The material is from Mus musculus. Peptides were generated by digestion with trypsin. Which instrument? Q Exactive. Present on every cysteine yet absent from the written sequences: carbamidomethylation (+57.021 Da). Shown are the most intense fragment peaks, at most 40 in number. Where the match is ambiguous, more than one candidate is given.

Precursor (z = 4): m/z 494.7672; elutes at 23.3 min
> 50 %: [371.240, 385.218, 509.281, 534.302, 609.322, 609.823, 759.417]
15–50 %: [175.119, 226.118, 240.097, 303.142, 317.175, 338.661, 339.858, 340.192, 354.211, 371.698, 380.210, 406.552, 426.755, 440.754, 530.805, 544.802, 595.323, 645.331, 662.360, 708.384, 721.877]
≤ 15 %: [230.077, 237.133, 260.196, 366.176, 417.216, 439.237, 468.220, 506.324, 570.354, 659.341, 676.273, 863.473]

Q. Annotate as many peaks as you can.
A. 175.119 = y1 +R | 371.240 = y3 +PV | 534.302 = y4 +Y | 662.360 = y5 +Q | 759.417 = y6 +P | 380.210 = y6²⁺ | 385.218 = b3 +RLD | 440.754 = b7²⁺ | 509.281 = b8²⁺ +H | 339.858 = b8³⁺ | 544.802 = b9²⁺ +A | 609.322 = b10²⁺ +E | 406.552 = b10³⁺ | 721.877 = b12²⁺ +PQ | 354.211 = y3-NH3 | 645.331 = y5-NH3 | 371.698 = y6-NH3²⁺ | 863.473 = b7-NH3 | 226.118 = int PQ | 609.823 = b10²⁺ M+1

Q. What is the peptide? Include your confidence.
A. RLDERPIHAEPQYPVR - 0.99

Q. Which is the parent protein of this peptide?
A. Cadherin-2 (Cdh2, P15116), residues 808 to 823.